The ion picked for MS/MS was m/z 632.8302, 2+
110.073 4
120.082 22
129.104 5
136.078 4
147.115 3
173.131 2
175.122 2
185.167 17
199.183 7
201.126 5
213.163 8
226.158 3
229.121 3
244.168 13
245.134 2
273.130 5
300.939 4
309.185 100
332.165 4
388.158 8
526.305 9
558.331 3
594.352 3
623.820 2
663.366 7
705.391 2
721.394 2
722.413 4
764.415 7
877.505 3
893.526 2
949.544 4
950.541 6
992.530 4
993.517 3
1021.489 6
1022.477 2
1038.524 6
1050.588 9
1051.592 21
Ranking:
1. [Formyl]-MLDLTHGPQPK, 85%
Chemical formula: C55H89N15O17S
Calculated monoisotopic mass: 1263.6282 Da
Mass error: +14.0 ppm
Share of listed intensity explained: 25%
Backbone bonds with an ion: 7 of 10
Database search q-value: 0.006
Protein: CPBP family intramembrane metalloprotease (KIJ12_03395, A0A9Q3SX41)
Protein positions: 1-11
Measured neutral mass: 1263.646 Da
Stretches of unproven order: M1-L2, G7-Q9
Assigned peaks:
110.073 4 immonium H
120.082 22 ?
129.104 5 y1-H2O
136.078 4 ?
147.115 3 y1
173.131 2 ?
175.122 2 ?
185.167 17 ?
199.183 7 ?
201.126 5 ?
213.163 8 ?
226.158 3 y2-H2O
229.121 3 ?
244.168 13 y2
245.134 2 a2
273.130 5 b2
300.939 4 ?
309.185 100 ?
332.165 4 ?
388.158 8 b3
526.305 9 y5
558.331 3 ?
594.352 3 ?
623.820 2 parent-H2O²⁺
663.366 7 y6
705.391 2 ?
721.394 2 ?
722.413 4 ?
764.415 7 y7
877.505 3 y8
893.526 2 ?
949.544 4 ?
950.541 6 ?
992.530 4 y9
993.517 3 ?
1021.489 6 b9
1022.477 2 ?
1038.524 6 ?
1050.588 9 ?
1051.592 21 ?

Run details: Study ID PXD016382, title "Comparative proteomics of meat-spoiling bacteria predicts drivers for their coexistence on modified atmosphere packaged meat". The protease here was trypsin. Note that the data were acquired on Q Exactive HF-X with HCD fragmentation.